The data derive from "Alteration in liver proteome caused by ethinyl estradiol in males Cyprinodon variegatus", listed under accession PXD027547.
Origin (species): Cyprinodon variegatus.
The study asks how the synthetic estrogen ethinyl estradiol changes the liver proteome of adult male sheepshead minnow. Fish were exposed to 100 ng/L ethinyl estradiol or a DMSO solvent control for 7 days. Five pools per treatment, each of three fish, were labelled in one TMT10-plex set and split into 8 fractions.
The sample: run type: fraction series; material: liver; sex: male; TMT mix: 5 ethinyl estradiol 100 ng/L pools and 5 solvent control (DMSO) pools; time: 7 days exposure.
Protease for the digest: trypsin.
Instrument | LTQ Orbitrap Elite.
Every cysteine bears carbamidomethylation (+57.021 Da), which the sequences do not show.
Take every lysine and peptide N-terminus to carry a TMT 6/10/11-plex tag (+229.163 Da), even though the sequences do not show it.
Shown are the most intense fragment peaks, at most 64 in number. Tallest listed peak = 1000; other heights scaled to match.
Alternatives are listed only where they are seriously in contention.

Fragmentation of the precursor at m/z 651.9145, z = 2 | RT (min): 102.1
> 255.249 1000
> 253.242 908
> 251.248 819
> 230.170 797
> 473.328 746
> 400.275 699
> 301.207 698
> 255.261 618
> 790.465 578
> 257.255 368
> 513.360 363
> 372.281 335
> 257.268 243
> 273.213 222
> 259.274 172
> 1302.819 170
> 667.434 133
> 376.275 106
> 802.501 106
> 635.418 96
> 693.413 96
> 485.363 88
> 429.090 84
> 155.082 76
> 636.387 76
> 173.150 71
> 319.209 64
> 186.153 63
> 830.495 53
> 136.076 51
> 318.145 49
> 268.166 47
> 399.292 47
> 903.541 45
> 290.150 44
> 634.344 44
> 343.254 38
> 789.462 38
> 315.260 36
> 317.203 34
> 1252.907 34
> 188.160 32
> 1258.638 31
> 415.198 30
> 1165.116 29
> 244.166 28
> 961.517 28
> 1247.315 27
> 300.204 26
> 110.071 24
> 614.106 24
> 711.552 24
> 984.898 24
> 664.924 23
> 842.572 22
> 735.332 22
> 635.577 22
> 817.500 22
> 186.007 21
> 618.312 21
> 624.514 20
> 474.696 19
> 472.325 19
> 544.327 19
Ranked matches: {"AVLPGYPK": "99%"}
Chemical formula: C57[13C]8H105N11[15N]2O14 | Precursor mass error: +2.4 ppm | Matched intensity: 50% | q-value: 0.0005 | From protein: Vitronectin a (A0A3Q2DZN3) | Location: 196-203 | Species: Cyprinodon variegatus | Precursor neutral mass: 1301.814 Da | Order not fixed by the main ion series: none
Fragment assignments: 376.275 is y1, 473.328 is y2, 636.387 is y3, 693.413 is y4, 790.465 is y5, 903.541 is y6, 301.207 is b1, 400.275 is b2, 513.360 is b3, 667.434 is b5, 830.495 is b6, 273.213 is a1, 372.281 is a2, 485.363 is a3, 802.501 is a6, 1302.819 is prec, 268.166 is LPG internal, 318.145 is PGY internal, 415.198 is PGYP internal, 136.076 is immonium Y, 230.170 is intact tag